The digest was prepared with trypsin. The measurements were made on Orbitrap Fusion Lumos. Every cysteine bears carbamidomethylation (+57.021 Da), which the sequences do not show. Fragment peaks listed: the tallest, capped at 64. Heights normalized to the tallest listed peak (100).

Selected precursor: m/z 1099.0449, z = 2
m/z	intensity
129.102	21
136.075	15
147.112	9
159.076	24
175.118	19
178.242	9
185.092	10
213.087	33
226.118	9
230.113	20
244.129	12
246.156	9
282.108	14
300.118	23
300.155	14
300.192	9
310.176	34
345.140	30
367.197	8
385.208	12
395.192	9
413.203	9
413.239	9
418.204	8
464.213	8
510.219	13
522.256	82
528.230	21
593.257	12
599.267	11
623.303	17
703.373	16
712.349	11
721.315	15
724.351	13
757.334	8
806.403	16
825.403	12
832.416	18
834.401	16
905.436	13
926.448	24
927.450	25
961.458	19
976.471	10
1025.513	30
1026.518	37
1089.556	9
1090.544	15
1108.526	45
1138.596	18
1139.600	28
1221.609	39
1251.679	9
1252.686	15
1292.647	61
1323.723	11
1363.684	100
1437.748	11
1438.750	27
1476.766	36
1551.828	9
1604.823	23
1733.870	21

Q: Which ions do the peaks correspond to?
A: immonium Y (136.075), y1 (175.118), b2-H2O (226.118), b2 (244.129), y3 (418.204), b4 (464.213), b5 (593.257), y6 (703.373), b6 (721.315), a7 (806.403), y7 (832.416), b7 (834.401), b8 (905.436), y8 (961.458), b9 (976.471), b10 (1089.556), y9 (1108.526), y10 (1221.609), y11 (1292.647), y12 (1363.684), y13 (1476.766), y14 (1604.823), y15 (1733.870)

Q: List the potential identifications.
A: KDGYEQIAALFEETAINER (confidence 0.99)
Likely also present: TGADPDSIDALIVTTTTPDYK (2+), giving y1 (147.112), b2 (159.076), b3 (230.113), y2 (310.176), b4 (345.140), y4 (522.256), y5 (623.303), y6 (724.351), b8 (757.334), y7 (825.403), y8 (926.448), y9 (1025.513), y10 (1138.596), y11 (1251.679), y13 (1437.748)